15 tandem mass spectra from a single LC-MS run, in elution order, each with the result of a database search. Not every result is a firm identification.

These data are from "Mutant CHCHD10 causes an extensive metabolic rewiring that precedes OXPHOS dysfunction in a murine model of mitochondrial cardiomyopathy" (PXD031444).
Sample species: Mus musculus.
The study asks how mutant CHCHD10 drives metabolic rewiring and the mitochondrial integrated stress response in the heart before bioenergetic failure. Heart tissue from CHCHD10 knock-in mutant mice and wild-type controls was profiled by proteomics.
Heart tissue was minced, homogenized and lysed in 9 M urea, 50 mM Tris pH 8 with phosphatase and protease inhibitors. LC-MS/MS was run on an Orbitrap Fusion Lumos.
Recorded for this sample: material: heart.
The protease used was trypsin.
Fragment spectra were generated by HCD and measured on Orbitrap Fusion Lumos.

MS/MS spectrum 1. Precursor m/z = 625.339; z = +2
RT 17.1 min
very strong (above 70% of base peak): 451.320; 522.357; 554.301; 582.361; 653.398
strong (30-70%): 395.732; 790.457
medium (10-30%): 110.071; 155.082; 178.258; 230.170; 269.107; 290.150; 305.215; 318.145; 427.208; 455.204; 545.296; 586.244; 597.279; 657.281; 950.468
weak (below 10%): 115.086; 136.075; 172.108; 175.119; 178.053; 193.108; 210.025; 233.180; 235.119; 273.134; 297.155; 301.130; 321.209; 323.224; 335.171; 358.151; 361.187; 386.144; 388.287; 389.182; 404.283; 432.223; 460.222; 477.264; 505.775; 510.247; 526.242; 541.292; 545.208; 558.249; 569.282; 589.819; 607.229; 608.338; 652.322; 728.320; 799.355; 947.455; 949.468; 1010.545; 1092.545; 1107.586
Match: AAPGYHMAK[+304.2071]
Assignment confidence: 99%
Interpreted peaks: y1 at 451.320 | y2 at 522.357 | y3 at 653.398 | y4 at 790.457 | y4++ at 395.732 | y5++ at 477.264 | y6 at 1010.545 | y6++ at 505.775 | y7 at 1107.586 | y7++ at 554.301 | y8++ at 589.819 | b4 at 297.155 | b5 at 460.222 | b6 at 597.279 | b7 at 728.320 | b8 at 799.355 | a2 at 115.086 | a5 at 432.223 | a6 at 569.282 | internal PG at 155.082 | internal HM at 269.107 | internal YH-CO at 273.134 | internal YH at 301.130 | internal PGY at 318.145 | internal GYH at 358.151 | internal APGY at 389.182 | internal PGYH at 455.204 | internal PGYHM at 586.244 | internal PGYHMA at 657.281 | immonium H at 110.071 | immonium Y at 136.075 | tag ion at 305.215

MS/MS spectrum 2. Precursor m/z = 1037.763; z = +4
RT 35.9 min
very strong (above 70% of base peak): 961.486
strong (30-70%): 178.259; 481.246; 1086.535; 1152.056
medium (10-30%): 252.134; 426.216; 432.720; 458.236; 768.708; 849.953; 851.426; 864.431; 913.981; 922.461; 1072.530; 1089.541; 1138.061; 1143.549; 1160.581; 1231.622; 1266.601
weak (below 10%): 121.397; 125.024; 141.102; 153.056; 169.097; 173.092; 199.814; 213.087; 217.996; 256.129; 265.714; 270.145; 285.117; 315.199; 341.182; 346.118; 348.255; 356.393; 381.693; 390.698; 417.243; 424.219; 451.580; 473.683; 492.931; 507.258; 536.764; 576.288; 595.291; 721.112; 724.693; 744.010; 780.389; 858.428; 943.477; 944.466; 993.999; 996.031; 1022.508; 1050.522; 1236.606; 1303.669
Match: [+304.2071]-GGMTEAAQTDK[+304.2071]QC[+57.0215]GQMPATATTAAAQPPTAHGPER selected as M+1
Assignment confidence: 99%
Interpreted peaks: y4 at 458.236 | y5 at 595.291 | y8 at 864.431 | y8++ at 432.720 | y9 at 961.486 | y9++ at 481.246 | y10 at 1089.541 | y11 at 1160.581 | y12 at 1231.622 | b5 at 780.389 | b6 at 851.426 | b7 at 922.461 | b8 at 1050.522 | b10 at 1266.601 | b11++ at 849.953 | b12++ at 913.981 | b13++ at 993.999 | b14++ at 1022.508 | b15++ at 1086.535 | b16++ at 1152.056 | y9-H2O at 943.477 | y9-NH3 at 944.466 | y10-NH3++ at 536.764 | y11-NH3 at 1143.549 | internal PA-CO at 141.102 | internal PA at 169.097 | internal AT at 173.092 | internal PAT-H2O at 252.134 | internal PAT at 270.145 | internal PATA at 341.182 | internal QC[+57.0215]G at 346.118 | internal QPPT at 424.219

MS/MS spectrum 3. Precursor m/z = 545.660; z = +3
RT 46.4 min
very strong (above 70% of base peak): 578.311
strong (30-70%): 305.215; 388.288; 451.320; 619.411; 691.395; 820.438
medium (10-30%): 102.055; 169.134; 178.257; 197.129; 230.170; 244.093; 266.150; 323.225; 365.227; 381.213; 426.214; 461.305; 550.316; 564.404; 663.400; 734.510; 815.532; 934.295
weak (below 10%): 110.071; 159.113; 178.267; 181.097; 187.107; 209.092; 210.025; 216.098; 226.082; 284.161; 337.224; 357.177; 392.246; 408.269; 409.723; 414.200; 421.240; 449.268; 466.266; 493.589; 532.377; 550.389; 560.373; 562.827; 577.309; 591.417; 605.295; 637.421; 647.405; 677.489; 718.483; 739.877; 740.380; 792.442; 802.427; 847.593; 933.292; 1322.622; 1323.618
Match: [+304.2071]-SGEIEPVS[-18.0106]VK[+304.2071]
Assignment confidence: 85%
Interpreted peaks: y1 at 451.320 | y2 at 550.389 | y3 at 619.411 | y4 at 718.483 | y5 at 815.532 | y5++ at 408.269 | b1 at 392.246 | b2 at 449.268 | b3 at 578.311 | b4 at 691.395 | b5 at 820.438 | y2-H2O at 532.377 | b5-H2O at 802.427 | a3 at 550.316 | a4 at 663.400 | a5 at 792.442 | internal PV-CO at 169.134 | internal PV at 197.129 | internal PVS[-18.0106] at 266.150 | immonium E at 102.055 | tag ion at 305.215

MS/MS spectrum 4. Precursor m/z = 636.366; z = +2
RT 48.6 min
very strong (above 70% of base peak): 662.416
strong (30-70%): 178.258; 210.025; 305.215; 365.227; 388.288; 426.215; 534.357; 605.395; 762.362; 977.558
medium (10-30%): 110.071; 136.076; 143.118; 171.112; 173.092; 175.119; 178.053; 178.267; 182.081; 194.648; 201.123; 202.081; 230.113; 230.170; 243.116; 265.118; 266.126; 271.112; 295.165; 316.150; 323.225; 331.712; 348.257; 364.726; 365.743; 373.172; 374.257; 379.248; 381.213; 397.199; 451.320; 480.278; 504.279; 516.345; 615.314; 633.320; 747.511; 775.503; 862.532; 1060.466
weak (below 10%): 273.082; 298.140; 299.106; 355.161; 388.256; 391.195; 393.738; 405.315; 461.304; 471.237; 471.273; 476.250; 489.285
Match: K[+304.2071]TAGLSDLY
Assignment confidence: 85%
Interpreted peaks: y1 at 182.081 | y2 at 295.165 | b2 at 534.357 | b3 at 605.395 | b4 at 662.416 | b4++ at 331.712 | b5 at 775.503 | b5++ at 388.256 | b6 at 862.532 | b7 at 977.558 | b7++ at 489.285 | b2-H2O at 516.345 | b5-H2O++ at 379.248 | b7-H2O++ at 480.278 | a1 at 405.315 | a5 at 747.511 | internal TAG at 230.113 | internal LSD-H2O at 298.140 | internal LSD at 316.150 | internal GLSD at 373.172 | immonium Y at 136.076 | tag ion at 305.215

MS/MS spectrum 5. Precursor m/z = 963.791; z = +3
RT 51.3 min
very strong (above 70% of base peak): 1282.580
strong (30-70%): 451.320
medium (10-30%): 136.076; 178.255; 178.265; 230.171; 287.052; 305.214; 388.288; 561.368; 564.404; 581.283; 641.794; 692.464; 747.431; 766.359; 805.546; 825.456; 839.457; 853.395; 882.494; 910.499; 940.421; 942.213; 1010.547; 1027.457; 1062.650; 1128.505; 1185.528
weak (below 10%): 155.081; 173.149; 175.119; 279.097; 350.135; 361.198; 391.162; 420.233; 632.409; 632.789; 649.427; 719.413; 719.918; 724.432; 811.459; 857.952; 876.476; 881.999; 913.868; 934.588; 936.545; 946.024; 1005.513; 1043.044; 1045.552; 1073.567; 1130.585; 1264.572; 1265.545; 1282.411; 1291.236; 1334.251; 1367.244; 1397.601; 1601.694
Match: K[+304.2071]QYDAYGSAGFDPGTSSSGQGYWR
Assignment confidence: 98%
Interpreted peaks: y1 at 175.119 | y2 at 361.198 | y4 at 581.283 | y6 at 766.359 | y7 at 853.395 | y8 at 940.421 | y9 at 1027.457 | y10 at 1128.505 | y11 at 1185.528 | y12 at 1282.580 | y12++ at 641.794 | y13 at 1397.601 | y15 at 1601.694 | b2 at 561.368 | b3 at 724.432 | b4 at 839.457 | b4++ at 420.233 | b5 at 910.499 | b6 at 1073.567 | b7 at 1130.585 | y12-H2O at 1264.572 | y12-NH3 at 1265.545 | y12-H2O++ at 632.789 | a4 at 811.459 | a5 at 882.494 | internal PG at 155.081 | internal YD at 279.097 | internal YDA at 350.135 | internal AGFD at 391.162 | immonium Y at 136.076 | tag ion at 305.214

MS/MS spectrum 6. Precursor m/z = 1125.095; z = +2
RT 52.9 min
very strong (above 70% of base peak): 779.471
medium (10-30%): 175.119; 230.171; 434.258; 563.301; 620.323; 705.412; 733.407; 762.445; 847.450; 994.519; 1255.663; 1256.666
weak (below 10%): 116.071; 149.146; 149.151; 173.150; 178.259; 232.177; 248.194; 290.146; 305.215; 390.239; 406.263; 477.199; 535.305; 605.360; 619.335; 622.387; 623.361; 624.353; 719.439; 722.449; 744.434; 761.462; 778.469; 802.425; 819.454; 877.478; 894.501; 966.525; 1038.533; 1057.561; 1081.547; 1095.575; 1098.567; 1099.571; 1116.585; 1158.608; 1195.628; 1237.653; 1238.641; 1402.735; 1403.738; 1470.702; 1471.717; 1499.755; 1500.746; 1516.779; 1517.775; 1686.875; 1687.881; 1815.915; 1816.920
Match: [+304.2071]-EEGLNFPTYDGK[+304.2071]DR
Assignment confidence: 99%
Interpreted peaks: y1 at 175.119 | y2 at 290.146 | y3 at 722.449 | y4 at 779.471 | y5 at 894.501 | y6 at 1057.561 | y7 at 1158.608 | y8 at 1255.663 | y9 at 1402.735 | y10 at 1516.779 | y12 at 1686.875 | y13 at 1815.915 | b1 at 434.258 | b2 at 563.301 | b3 at 620.323 | b4 at 733.407 | b5 at 847.450 | b6 at 994.519 | b10 at 1470.702 | y4-H2O at 761.462 | y4-NH3 at 762.445 | y5-NH3 at 877.478 | y8-H2O at 1237.653 | y8-NH3 at 1238.641 | y8-H2O++ at 619.335 | y10-NH3 at 1499.755 | a1 at 406.263 | a2 at 535.305 | a4 at 705.412 | a5 at 819.454 | a6 at 966.525 | p-NH3++ at 1116.585 | internal PTYD at 477.199 | internal DGK[+304.2071] at 605.360 | tag ion at 305.215 | y8 13C at 1256.666 | y9 13C at 1403.738 | b10 13C at 1471.717 | y10-NH3 13C at 1500.746 | y10 13C at 1517.775 | y12 13C at 1687.881

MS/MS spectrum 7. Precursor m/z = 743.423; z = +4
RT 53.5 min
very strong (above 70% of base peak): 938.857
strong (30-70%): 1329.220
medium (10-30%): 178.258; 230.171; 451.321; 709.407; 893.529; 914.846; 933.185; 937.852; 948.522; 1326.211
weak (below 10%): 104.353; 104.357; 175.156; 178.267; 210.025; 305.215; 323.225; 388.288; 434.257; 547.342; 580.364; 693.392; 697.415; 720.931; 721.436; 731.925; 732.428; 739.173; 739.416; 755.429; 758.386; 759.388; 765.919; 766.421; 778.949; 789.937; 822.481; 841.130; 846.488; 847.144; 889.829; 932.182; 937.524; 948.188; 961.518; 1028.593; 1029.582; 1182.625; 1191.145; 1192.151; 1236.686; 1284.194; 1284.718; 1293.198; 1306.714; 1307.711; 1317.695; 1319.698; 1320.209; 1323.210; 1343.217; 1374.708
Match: [+304.2071]-ELGLEK[+304.2071]DDK[+304.2071]DAIEEK[+304.2071] + a sodium ion in place of a proton (+21.982 Da) (site open)
Assignment confidence: 90%
Interpreted peaks: y1 at 451.321 | y2 at 580.364 | y3 at 709.407 | y5 at 893.529 | y7++ at 720.931 | b1 at 434.257 | b2 at 547.342 | b5 at 846.488 | b7++ at 697.415 | b8++ at 765.919 | b10+++ at 693.392 | p-NH3++++ at 739.173 | tag ion at 305.215 | b8++ 13C at 766.421

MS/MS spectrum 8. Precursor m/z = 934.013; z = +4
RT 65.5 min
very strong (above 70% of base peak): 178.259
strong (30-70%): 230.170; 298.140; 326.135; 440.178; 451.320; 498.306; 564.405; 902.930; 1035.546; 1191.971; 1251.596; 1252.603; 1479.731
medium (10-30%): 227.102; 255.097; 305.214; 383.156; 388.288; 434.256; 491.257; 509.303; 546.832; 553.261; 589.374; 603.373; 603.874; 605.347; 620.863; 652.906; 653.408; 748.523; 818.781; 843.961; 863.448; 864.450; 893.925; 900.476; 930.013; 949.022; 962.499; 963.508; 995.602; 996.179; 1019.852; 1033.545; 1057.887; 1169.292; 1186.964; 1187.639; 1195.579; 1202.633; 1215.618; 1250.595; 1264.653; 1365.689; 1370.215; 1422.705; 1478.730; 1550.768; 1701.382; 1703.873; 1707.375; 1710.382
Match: [+304.2071]-EK[+304.2071]EPIVGSTDYGK[+304.2071]DEDSAEALLK[+304.2071] with a sodium ion in place of a proton (+21.982 Da); the site is not settled
Assignment confidence: 40%
Interpreted peaks: y1 at 451.320 | y2 at 564.405 | y4 at 748.523 | y18++ at 1264.653 | b1 at 434.256 | b3 at 995.602 | b3++ at 498.306 | b4++ at 546.832 | b5++ at 603.373 | b6++ at 652.906 | b10++ at 843.961 | b14+++ at 818.781 | tag ion at 305.214 | b5++ 13C at 603.874 | b6++ 13C at 653.408

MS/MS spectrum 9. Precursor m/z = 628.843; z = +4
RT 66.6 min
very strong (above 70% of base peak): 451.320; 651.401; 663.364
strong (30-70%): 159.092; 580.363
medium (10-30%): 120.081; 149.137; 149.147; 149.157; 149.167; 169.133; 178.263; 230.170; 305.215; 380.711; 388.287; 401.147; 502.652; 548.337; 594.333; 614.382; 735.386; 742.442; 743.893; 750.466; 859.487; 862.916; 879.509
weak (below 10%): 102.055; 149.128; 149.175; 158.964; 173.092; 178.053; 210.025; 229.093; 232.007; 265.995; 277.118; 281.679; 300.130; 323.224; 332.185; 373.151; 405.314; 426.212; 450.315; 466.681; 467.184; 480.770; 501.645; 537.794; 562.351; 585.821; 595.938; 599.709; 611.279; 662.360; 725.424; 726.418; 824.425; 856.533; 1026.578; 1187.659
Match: K[+304.2071]DDPVTNLNNAFEVAEK[+304.2071]
Assignment confidence: 80%
Other candidates: [+304.2071]-KDDPVTNLNNAFEVAEK[+304.2071] (prob. 20%)
The fragments leave the site open.
Interpreted peaks for the leading candidate: y1 at 451.320 | y2 at 580.363 | y3 at 651.401 | y4 at 750.466 | y5 at 879.509 | y6 at 1026.578 | b2 at 548.337 | b3 at 663.364 | b3++ at 332.185 | b4++ at 380.711 | b5 at 859.487 | b6++ at 480.770 | b7++ at 537.794 | b8 at 1187.659 | b8++ at 594.333 | b11++ at 743.893 | y2-H2O at 562.351 | y2-H2O++ at 281.679 | b8-NH3++ at 585.821 | b11-NH3++ at 735.386 | a1 at 405.314 | internal NN at 229.093 | internal FE at 277.118 | internal NNA at 300.130 | immonium E at 102.055 | immonium F at 120.081 | tag ion at 305.215

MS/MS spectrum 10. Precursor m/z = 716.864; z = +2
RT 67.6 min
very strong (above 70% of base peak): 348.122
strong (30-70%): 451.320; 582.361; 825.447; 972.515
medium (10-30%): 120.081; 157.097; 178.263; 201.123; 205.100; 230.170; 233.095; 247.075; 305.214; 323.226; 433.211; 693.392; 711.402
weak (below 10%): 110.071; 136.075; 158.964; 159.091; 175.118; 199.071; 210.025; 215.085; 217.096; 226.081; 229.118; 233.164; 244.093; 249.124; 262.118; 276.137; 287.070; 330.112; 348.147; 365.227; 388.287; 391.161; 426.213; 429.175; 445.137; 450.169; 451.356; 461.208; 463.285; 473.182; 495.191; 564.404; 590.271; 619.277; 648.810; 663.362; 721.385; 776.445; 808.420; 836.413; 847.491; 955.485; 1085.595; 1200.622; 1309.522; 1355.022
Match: TMDIFNEMK[+304.2071]
Assignment confidence: 99%
Interpreted peaks: y1 at 451.320 | y2 at 582.361 | y3 at 711.402 | y4 at 825.447 | y5 at 972.515 | y6 at 1085.595 | y7 at 1200.622 | b2 at 233.095 | b3 at 348.122 | b4 at 461.208 | y3-H2O at 693.392 | y4-NH3 at 808.420 | y5-NH3 at 955.485 | b2-H2O at 215.085 | b3-H2O at 330.112 | a2 at 205.100 | a4 at 433.211 | internal DI-CO at 201.123 | internal NE-H2O at 226.081 | internal DI at 229.118 | internal NE at 244.093 | internal MD at 247.075 | internal FN at 262.118 | internal FNE at 391.161 | immonium F at 120.081 | tag ion at 305.214

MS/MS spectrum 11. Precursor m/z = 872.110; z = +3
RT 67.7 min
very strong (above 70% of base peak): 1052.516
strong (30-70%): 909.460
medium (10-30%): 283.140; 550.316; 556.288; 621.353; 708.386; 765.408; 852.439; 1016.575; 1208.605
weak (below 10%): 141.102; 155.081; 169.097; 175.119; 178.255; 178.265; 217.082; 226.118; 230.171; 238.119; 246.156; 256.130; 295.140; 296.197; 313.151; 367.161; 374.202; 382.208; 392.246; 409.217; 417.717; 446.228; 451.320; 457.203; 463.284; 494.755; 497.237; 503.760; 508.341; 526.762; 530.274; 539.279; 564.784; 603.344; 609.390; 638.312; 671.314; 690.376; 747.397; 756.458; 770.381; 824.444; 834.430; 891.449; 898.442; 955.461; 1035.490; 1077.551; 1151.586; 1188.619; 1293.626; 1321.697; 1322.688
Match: [+304.2071]-SASASGSGPASELGVPGQVDFYAR
Assignment confidence: 99%
Interpreted peaks: y1 at 175.119 | y2 at 246.156 | y3 at 409.217 | y4 at 556.288 | y5 at 671.314 | y6 at 770.381 | y7 at 898.442 | y8 at 955.461 | y9 at 1052.516 | y9++ at 526.762 | y10 at 1151.586 | y11 at 1208.605 | y12 at 1321.697 | b1 at 392.246 | b2 at 463.284 | b3 at 550.316 | b4 at 621.353 | b5 at 708.386 | b6 at 765.408 | b7 at 852.439 | b8 at 909.460 | b10 at 1077.551 | b12 at 1293.626 | y9-NH3 at 1035.490 | b4-H2O at 603.344 | b5-H2O at 690.376 | b6-H2O at 747.397 | b7-H2O at 834.430 | b8-H2O at 891.449 | a7 at 824.444 | internal PA-CO at 141.102 | internal GP at 155.081 | internal PA at 169.097 | internal SE at 217.082 | internal GPA at 226.118 | internal PAS-H2O at 238.119 | internal PAS at 256.130 | internal PGQ at 283.140 | internal SGPA at 313.151 | internal VPGQ at 382.208 | internal PGQVD at 497.237

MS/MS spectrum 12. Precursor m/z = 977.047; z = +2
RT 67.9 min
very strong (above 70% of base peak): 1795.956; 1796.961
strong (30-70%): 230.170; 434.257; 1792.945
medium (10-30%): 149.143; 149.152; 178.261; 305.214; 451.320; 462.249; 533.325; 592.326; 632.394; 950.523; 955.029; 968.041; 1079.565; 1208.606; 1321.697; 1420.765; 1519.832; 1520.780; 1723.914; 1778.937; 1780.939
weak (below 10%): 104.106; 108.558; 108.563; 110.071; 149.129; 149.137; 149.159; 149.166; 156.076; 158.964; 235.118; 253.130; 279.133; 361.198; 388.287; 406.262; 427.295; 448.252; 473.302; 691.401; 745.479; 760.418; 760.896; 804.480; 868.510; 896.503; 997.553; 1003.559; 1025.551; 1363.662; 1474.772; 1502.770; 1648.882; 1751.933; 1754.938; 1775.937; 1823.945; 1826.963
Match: not identified

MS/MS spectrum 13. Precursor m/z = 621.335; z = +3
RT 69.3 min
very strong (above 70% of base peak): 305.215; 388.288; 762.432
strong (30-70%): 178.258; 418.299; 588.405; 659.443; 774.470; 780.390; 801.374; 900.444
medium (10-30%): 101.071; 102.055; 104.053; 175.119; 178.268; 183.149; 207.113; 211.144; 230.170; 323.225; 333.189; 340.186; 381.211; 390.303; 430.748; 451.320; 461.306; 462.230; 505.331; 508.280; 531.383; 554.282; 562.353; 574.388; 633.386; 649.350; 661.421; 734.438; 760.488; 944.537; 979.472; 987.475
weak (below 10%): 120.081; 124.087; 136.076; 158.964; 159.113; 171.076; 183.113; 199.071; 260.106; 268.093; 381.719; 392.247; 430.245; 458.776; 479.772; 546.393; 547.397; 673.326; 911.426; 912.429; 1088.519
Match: [+304.2071]-ILGADTSVD[-18.0106]LEETGR
Assignment confidence: 60%
Other candidates: [+304.2071]-ILGADTSVDLE[-18.0106]ETGR (prob. 30%)
The fragments leave the site open.
Interpreted peaks for the leading candidate: y1 at 175.119 | y3 at 333.189 | y4 at 462.230 | y7 at 801.374 | y8 at 900.444 | y9 at 987.475 | y10 at 1088.519 | b1 at 418.299 | b2 at 531.383 | b3 at 588.405 | b4 at 659.443 | b5 at 774.470 | b7-H2O at 944.537 | a1 at 390.303 | immonium E at 102.055 | tag ion at 305.215

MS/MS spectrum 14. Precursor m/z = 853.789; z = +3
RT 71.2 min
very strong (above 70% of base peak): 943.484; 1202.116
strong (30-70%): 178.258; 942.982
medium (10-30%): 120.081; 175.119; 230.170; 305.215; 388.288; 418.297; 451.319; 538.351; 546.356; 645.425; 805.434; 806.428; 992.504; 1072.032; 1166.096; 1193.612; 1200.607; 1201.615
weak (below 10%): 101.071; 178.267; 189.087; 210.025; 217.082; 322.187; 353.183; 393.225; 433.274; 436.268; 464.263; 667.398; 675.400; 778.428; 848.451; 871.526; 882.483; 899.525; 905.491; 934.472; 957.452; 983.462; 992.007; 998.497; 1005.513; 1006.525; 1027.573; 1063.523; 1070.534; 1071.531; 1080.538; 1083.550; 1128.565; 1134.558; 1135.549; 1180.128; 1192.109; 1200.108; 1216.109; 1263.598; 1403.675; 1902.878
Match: [+304.2071]-LQEE[-18.0106]IQLREEAENNLAAFR
Assignment confidence: 85%
Interpreted peaks: y1 at 175.119 | y2 at 322.187 | y3 at 393.225 | y4 at 464.263 | y7 at 805.434 | y8 at 934.472 | y9 at 1005.513 | y10 at 1134.558 | y11 at 1263.598 | y16++ at 942.982 | y18++ at 1071.531 | b1 at 418.297 | b2 at 546.356 | b3 at 675.400 | b5 at 899.525 | b6 at 1027.573 | b14++ at 992.007 | y17-H2O++ at 998.497 | b5-NH3 at 882.483 | a5 at 871.526 | internal E[-18.0106]IQ at 353.183 | immonium Q at 101.071 | immonium F at 120.081 | tag ion at 305.215 | y16++ 13C at 943.484 | b14++ 13C at 992.504 | y9 13C at 1006.525 | y18++ 13C at 1072.032

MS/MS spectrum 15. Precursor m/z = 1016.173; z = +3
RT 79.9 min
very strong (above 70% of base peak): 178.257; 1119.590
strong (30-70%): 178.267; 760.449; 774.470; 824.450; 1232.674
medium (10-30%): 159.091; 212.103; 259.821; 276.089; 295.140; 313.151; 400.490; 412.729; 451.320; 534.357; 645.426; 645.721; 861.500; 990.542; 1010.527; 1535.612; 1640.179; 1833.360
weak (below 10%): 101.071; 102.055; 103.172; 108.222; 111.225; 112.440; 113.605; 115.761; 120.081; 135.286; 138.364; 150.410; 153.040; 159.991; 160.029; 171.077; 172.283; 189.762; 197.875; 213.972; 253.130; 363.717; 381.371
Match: [+304.2071]-GLGLESEELPSQMSSADWPEM[+15.9949]K[+304.2071] selected as M+1
Assignment confidence: 80%
Other candidates: [+304.2071]-GLGLESEELPSQ[+0.9840]MSSADWPEM[+15.9949]K[+304.2071] (prob. 5%)
The extra dalton could be deamidation or an isotope peak.
Interpreted peaks for the leading candidate: y1 at 451.320 | y4 at 824.450 | y4++ at 412.729 | y5 at 1010.527 | b4 at 645.426 | b5 at 774.470 | b6 at 861.500 | b7 at 990.542 | b8 at 1119.590 | b9 at 1232.674 | y2-CH4SO at 534.357 | y4-CH4SO at 760.449 | internal PSQ-H2O at 295.140 | internal PSQ at 313.151 | immonium Q at 101.071 | immonium E at 102.055 | immonium W at 159.091